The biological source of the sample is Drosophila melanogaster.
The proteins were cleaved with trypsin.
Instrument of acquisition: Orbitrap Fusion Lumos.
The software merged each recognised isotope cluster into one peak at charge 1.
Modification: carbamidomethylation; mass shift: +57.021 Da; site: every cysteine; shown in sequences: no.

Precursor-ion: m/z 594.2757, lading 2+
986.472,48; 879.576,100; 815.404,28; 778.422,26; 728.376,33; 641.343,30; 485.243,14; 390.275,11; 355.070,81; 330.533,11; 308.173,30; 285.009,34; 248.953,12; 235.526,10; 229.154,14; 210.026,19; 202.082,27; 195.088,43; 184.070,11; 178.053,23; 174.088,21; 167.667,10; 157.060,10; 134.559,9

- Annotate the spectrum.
  - 485.24: y3+
- 641.34: y5+
- 728.38: y6+
- 815.40: y7+
- 986.47: y9+
- 202.08: b2+
- 184.07: b2-H2O+
- 174.09: a2+

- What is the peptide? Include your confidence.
  NSGNSSGVYFR - 0.99

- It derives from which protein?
  Caprin homolog (Capr, Q9I7D3), residues 854 to 864.